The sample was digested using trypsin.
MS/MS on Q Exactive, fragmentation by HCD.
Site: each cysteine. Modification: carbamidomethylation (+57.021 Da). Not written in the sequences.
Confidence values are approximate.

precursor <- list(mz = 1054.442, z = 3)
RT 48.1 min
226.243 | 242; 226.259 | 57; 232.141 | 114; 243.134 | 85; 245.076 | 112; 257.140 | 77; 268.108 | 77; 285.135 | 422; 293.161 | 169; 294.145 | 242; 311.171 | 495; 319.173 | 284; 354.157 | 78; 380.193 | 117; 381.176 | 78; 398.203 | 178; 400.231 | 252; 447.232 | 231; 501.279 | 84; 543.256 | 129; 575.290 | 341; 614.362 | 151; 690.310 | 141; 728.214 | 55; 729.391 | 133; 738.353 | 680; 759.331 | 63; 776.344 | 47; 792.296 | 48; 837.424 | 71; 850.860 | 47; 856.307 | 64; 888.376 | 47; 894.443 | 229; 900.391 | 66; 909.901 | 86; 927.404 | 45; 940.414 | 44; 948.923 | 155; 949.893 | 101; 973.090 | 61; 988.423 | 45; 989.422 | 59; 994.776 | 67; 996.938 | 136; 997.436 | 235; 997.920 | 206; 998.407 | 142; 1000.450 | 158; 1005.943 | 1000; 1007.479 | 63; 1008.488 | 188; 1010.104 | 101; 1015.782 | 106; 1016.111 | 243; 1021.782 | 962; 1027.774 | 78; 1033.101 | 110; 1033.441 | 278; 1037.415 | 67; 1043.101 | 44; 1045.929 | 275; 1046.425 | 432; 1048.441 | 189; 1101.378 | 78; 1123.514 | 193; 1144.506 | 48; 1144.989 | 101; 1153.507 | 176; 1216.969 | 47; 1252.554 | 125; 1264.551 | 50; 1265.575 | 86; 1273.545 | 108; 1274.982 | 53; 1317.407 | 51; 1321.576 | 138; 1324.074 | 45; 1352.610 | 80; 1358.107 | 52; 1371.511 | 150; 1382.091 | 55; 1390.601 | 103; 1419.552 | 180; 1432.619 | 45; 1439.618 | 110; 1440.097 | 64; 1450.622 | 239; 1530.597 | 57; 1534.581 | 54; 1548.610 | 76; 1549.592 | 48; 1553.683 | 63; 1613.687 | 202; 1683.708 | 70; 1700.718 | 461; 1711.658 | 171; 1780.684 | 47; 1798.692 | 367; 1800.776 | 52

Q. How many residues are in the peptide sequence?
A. The peptide is 26 residues long.

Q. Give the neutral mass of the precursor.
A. 3160.304 Da, from (m/z − 1.00728) × 3.

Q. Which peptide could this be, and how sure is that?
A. {"FHS(+79.97)M(+15.99)EKPQFDHQNSSGSNYDDLTPQR": "confident"}

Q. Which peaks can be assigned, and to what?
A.
- y3 +PQR, 400.23
- y4 +T, 501.28
- y5 +L, 614.36
- y6 +D, 729.39
- y8 +YD, 1007.48
- y11 +GSN, 1265.58
- y12 +S, 1352.61
- y14 +NS, 1553.68
- y16(2+) +HQ, 909.90
- y20(2+), 1153.51
- b2 +FH, 285.14
- b5 +S(+79.97)M(+15.99)E, 728.21
- b6 +K, 856.31
- b20(2+), 1216.97
- y16-H2O, 1800.78
- y20-H2O(2+), 1144.51
- y20-NH3(2+), 1144.99
- b3-H3PO4, 354.16
- a2, 257.14
- precursor-H3PO4(3+), 1021.78
- precursor-H2O(3+), 1048.44